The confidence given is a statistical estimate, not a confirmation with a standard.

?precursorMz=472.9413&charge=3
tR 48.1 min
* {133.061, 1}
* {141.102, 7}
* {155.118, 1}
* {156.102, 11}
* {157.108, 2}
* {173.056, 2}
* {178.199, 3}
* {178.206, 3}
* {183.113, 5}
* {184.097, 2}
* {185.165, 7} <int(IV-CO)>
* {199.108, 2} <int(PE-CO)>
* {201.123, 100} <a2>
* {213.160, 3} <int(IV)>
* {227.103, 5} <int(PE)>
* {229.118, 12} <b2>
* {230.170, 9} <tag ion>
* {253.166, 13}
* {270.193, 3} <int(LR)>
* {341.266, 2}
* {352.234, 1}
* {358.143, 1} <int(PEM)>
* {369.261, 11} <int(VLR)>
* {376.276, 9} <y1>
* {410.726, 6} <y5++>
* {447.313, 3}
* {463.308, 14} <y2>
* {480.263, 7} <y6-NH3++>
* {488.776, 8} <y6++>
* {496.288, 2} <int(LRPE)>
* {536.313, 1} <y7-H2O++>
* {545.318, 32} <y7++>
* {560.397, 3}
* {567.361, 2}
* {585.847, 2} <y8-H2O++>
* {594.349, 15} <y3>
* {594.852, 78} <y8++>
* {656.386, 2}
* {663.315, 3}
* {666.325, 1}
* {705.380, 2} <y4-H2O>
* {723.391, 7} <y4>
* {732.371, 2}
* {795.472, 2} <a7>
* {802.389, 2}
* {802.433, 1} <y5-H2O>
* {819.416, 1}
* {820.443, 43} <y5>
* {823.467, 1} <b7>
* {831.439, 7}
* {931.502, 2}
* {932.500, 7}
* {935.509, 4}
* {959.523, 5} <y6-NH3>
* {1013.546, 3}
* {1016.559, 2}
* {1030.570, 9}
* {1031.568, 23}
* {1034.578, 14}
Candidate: DIVLRPEMSK[+229.1629] - secure
Explained intensity: 73%
Backbone bonds with an ion: 8 of 9
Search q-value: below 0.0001
Protein match: Bifunctional epoxide hydrolase 2 (Ephx2, P34914)
Location: 495-504
Species: Mus musculus
Neutral mass: 1415.802 Da
Residues whose order the peaks leave open: D1-I2

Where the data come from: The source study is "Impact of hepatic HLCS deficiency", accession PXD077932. organism=Mus musculus. Recorded for this sample: run type: fraction series; material: liver; genotype: Hlcs floxed; time: 24 h fasted; tmt mix: eGFP-injected control and iCre-injected Hlcs liver knockout; fraction: 17. Digestion was done with trypsin. How were the spectra acquired? On Orbitrap Fusion Lumos, using HCD.